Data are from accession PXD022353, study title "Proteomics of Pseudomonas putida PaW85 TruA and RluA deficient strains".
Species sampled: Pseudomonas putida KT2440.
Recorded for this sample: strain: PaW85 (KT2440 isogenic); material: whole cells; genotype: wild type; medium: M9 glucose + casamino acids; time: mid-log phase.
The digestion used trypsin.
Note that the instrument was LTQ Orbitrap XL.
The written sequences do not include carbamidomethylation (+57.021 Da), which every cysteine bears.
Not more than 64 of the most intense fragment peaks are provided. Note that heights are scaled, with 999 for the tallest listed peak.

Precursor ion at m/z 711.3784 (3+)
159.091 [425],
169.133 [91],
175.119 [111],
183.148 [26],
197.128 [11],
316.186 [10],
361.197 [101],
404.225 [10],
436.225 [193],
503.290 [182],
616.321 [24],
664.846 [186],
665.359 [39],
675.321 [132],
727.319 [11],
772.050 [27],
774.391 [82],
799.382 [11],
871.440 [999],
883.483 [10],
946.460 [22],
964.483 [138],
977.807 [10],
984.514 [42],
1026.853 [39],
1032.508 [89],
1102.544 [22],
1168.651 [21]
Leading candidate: ESLLNPYFLALPVNAEWR (good, 90%)
Formula: C101H150N24O27; Mass error: +1.5 ppm; Bond coverage: 7 of 17; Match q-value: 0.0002; From protein: 3'(2'),5'-bisphosphate nucleotidase CysQ (cysQ, Q88R73); Protein positions: 242-259; Species: Pseudomonas putida; Observed mass: 2131.113 Da; Order not shown by the fragments: E1-F8, L9-A10, N14-E16
Fragment assignments:
871.440: y7
159.091: W immonium
436.225: y7++
964.483: b8
675.321: y5
175.119: y1
361.197: y2
169.133: internal-PV-CO
774.391: y6
984.514: y8
946.460: b8-H2O
1168.651: y10
197.128: internal-PV